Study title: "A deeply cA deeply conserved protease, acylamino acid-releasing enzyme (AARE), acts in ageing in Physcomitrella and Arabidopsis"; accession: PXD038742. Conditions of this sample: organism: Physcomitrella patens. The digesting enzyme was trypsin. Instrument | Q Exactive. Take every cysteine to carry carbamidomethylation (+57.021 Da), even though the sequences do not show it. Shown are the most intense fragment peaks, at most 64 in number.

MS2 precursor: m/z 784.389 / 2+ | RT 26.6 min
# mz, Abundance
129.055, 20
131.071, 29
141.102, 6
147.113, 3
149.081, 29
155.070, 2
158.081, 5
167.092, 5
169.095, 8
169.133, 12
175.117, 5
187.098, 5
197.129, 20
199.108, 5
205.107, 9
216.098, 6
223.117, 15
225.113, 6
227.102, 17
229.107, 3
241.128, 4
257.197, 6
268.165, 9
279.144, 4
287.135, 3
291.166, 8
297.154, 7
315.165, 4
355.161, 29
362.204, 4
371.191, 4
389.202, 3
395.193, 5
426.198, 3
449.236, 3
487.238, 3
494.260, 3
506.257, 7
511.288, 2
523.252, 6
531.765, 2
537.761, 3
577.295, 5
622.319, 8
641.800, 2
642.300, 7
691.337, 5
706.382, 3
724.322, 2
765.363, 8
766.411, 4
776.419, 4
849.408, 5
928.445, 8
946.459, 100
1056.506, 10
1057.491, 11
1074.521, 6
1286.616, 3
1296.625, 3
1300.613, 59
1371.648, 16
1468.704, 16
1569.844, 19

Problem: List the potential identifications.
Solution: VPAPEQPGTNAGSASGK (prob. 99%)

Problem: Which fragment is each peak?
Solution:
  147.11 y1 +K
  291.17 y3 +SG
  362.20 y4 +A
  449.24 y5 +S
  506.26 y6 +G
  577.30 y7 +A
  691.34 y8 +N
  849.41 y10 +GT
  946.46 y11 +P
  1074.52 y12 +Q
  537.76 y12^2+
  1300.61 y14 +PE
  1371.65 y15 +A
  1468.70 y16 +P
  197.13 b2 +VP
  268.17 b3 +A
  494.26 b5 +PE
  622.32 b6 +Q
  928.45 y11-18
  1056.51 y12-18
  1057.49 y12-17
  641.80 y14-18^2+
  642.30 y14-17^2+
  169.13 a2
  141.10 PA-28 internal
  169.10 PA internal
  199.11 PE-28 internal
  216.10 TN internal
  227.10 PE internal
  287.14 TNA internal
  355.16 PEQ internal
  395.19 PAPE internal
  426.20 APEQ internal
  523.25 PAPEQ internal